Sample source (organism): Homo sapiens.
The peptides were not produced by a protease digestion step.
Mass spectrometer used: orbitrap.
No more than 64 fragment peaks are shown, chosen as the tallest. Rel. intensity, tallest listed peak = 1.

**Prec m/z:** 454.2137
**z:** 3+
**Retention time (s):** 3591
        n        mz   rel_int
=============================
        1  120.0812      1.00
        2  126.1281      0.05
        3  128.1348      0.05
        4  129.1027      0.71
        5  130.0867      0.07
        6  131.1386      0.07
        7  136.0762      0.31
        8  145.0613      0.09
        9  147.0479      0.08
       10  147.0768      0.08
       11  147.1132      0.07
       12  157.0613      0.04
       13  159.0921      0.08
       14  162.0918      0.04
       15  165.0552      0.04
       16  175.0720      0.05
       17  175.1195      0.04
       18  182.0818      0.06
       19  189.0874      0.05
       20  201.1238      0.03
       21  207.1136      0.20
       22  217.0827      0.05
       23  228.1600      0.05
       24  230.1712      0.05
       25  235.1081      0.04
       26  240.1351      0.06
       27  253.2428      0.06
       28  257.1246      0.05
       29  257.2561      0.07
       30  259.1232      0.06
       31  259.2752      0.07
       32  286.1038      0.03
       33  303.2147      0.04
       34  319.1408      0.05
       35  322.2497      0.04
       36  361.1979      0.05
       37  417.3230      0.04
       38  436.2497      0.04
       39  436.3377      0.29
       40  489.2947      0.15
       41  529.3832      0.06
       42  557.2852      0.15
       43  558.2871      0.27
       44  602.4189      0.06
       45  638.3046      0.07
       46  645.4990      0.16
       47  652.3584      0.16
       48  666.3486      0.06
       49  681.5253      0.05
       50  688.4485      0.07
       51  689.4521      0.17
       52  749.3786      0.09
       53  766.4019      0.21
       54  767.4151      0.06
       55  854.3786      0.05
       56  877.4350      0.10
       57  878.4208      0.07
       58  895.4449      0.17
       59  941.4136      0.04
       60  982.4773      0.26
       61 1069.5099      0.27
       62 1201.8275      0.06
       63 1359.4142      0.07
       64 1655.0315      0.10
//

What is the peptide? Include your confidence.
GSFSSENYWRK [confident, 99%]

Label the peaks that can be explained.
120.0812 Imm-F | 129.1027 y(1)-H2O | 130.0867 y(1)-NH3 | 136.0762 Imm-Y | 145.0613 b(2) | 147.0768 internal SS-CO | 147.1132 y(1) | 157.0613 internal SS-H2O | 159.0921 Imm-W | 175.0720 internal SS | 189.0874 internal SE-CO | 207.1136 internal SF-CO | 217.0827 internal SE | 235.1081 internal SF | 303.2147 y(2) | 489.2947 y(3) | 652.3584 y(4) | 749.3786 y(5)-NH3 | 766.4019 y(5) | 877.4350 y(6)-H2O | 878.4208 y(6)-NH3 | 895.4449 y(6) | 982.4773 y(7) | 1069.5099 y(8)

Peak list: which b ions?
b2.

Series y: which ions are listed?
y1, y2, y3, y4, y5, y6, y7 and y8.